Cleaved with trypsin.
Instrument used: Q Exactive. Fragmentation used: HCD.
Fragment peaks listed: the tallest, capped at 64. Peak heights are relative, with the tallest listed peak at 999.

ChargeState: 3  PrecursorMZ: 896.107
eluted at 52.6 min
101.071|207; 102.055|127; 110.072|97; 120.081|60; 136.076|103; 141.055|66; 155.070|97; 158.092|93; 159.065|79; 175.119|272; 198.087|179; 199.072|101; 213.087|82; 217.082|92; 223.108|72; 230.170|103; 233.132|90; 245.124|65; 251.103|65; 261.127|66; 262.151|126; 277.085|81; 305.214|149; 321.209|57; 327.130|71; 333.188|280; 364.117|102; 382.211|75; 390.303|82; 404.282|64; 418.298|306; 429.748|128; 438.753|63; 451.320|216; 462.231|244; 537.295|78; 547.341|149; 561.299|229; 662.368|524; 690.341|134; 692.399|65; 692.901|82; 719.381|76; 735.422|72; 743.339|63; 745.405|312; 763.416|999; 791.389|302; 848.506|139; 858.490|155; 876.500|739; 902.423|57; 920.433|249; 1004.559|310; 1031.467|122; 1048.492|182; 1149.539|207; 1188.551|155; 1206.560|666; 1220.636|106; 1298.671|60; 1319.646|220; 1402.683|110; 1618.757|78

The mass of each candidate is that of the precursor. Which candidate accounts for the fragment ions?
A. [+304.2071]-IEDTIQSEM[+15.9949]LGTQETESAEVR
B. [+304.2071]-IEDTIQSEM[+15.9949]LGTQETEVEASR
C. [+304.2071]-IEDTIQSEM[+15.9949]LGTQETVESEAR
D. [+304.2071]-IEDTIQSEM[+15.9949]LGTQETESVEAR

Answer: B

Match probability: 0.99
Fragment matches: 101.071 [imm(Q)]; 102.055 [imm(E)]; 158.092 [y(1)-NH3]; 175.119 [y(1)]; 199.072 [DT-H2O internal]; 217.082 [DT internal]; 223.108 [y(4)-NH3++]; 233.132 [M[+15.9949]L-CO internal]; 245.124 [y(2)-NH3]; 261.127 [M[+15.9949]L internal]; 262.151 [y(2)]; 277.085 [EM[+15.9949] internal]; 305.214 [intact tag]; 333.188 [y(3)]; 364.117 [SEM[+15.9949] internal]; 390.303 [a(1)]; 418.298 [b(1)]; 462.231 [y(4)]; 547.341 [b(2)]; 561.299 [y(5)]; 662.368 [b(3)]; 690.341 [y(6)]; 735.422 [a(4)]; 745.405 [b(4)-H2O]; 763.416 [b(4)]; 791.389 [y(7)]; 848.506 [a(5)]; 858.490 [b(5)-H2O]; 876.500 [b(5)]; 902.423 [y(8)-H2O]; 920.433 [y(8)]; 1004.559 [b(6)]; 1031.467 [y(9)-NH3]; 1048.492 [y(9)]; 1149.539 [y(10)]; 1188.551 [y(11)-H2O]; 1206.560 [y(11)]; 1220.636 [b(8)]; 1319.646 [y(12)]; 1402.683 [y(13)-CH4SO]; 1618.757 [y(15)-CH4SO]